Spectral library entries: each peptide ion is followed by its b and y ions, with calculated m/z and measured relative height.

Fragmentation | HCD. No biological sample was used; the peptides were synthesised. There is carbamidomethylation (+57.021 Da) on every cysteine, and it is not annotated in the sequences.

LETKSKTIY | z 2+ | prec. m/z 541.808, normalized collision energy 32
[182.081, 759] <y1>,
[243.134, 999] <b2>,
[295.165, 210] <y2>,
[344.182, 100] <b3>,
[370.221, 40] <y6^2>,
[394.729, 120] <b7^2>,
[396.213, 30] <y3>,
[420.745, 639] <y7^2>,
[451.271, 300] <b8^2>,
[472.277, 40] <b4>,
[485.266, 210] <y8^2>,
[524.308, 120] <y4>,
[559.309, 60] <b5>,
[611.340, 310] <y5>,
[687.404, 130] <b6>,
[739.435, 170] <y6>,
[788.451, 370] <b7>,
[840.483, 589] <y7>,
[901.535, 110] <b8>,
[969.525, 100] <y8>

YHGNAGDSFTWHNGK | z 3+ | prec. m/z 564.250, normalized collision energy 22
[301.130, 375] <b2>,
[455.236, 125] <y4>,
[488.735, 250] <y8^2>,
[641.315, 125] <y5>,
[695.810, 999] <y13^2>,
[715.279, 125] <b7>,
[742.363, 250] <y6>

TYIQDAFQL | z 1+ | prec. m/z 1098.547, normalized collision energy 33
[260.160, 120] <y2>,
[265.118, 999] <b2>,
[378.202, 230] <b3>,
[407.229, 40] <y3>,
[506.261, 80] <b4>,
[621.288, 130] <b5>,
[692.325, 80] <b6>,
[721.352, 20] <y6>,
[839.393, 30] <b7>

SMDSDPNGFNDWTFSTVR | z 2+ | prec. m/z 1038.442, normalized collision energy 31
[175.119, 240] <y1>,
[219.080, 370] <b2>,
[274.187, 110] <y2>,
[334.107, 340] <b3>,
[375.235, 160] <y3>,
[421.139, 80] <b4>,
[462.267, 440] <y4>,
[536.166, 160] <b5>,
[609.336, 430] <y5>,
[710.383, 609] <y6>,
[722.336, 10] <y12^2>,
[747.261, 20] <b7>,
[770.863, 799] <y13^2>,
[804.283, 40] <b8>,
[896.462, 839] <y7>,
[951.351, 60] <b9>,
[1011.489, 380] <y8>,
[1125.532, 829] <y9>,
[1272.601, 270] <y10>,
[1329.622, 669] <y11>,
[1443.665, 240] <y12>,
[1540.718, 999] <y13>,
[1655.745, 60] <y14>,
[1742.777, 20] <y15>